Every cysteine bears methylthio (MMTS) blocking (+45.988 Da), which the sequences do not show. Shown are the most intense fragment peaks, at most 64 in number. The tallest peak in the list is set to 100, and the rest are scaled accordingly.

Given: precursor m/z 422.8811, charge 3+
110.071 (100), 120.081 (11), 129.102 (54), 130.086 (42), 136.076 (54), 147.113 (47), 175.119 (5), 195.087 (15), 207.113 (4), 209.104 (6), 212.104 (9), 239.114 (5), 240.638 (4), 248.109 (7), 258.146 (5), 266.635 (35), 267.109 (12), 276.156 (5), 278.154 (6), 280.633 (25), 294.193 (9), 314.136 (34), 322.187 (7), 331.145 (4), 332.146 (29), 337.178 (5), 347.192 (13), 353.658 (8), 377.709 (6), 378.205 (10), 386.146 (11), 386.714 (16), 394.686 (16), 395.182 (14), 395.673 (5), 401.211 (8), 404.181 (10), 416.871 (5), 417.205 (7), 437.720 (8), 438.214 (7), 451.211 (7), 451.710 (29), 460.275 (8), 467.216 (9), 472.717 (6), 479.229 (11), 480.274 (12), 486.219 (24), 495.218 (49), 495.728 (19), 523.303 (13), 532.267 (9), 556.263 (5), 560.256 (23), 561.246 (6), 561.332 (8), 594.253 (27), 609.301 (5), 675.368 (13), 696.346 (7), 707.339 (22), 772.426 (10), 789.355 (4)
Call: HGHYPNTIAEK
Probability: 0.99
Mods: none
Elemental formula: C56H83N17O17
Calculated mass: 1265.6153 Da
Matched intensity: 54%
Backbone bonds with an ion: 9 of 10
Species: Rattus norvegicus
Marked peaks: 110.071 imm H; 129.102 y1-H2O; 136.076 imm Y; 147.113 y1; 130.086 y1-NH3; 314.136 b3-H2O; 451.710 b8-H2O++; 332.146 b3; 386.714 y7++; 195.087 b2; 675.368 y6; 347.192 y3; 404.181 b7++; 772.426 y7; 378.205 y7-NH3++; 212.104 PN internal; 561.332 y5; 353.658 b6++; 460.275 y4; 248.109 b4++; 417.205 parent-NH3+++; 377.709 y7-H2O++; 258.146 y2-H2O; 276.156 y2; 416.871 parent-H2O+++; 395.673 b7-NH3++

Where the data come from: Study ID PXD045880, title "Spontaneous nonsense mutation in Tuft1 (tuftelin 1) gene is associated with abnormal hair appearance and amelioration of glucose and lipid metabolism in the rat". Material from Rattus norvegicus was analysed. The study asks how a spontaneous nonsense mutation in the Tuft1 gene, found in the BXH6 recombinant inbred rat strain, affects glucose and lipid metabolism. Liver proteomes of four wild-type and four Tuft1 mutant BXH6 rats were compared by label-free DDA proteomics. Liver powder solubilised in 1% SDS, reduced with TCEP, alkylated with MMTS, SP4 cleanup, Lys-C/trypsin digestion, C18 desalting; 50 cm C18 nanoLC, 120 min gradient, Orbitrap Exploris 480 DDA with FAIMS (-40/-60 V). Recorded for this sample: strain: BXH6 recombinant inbred; material: liver; genotype: wild type. Protease for the digest: trypsin. The peptide ions were fragmented by HCD; the mass spectrometer was Orbitrap Exploris 480.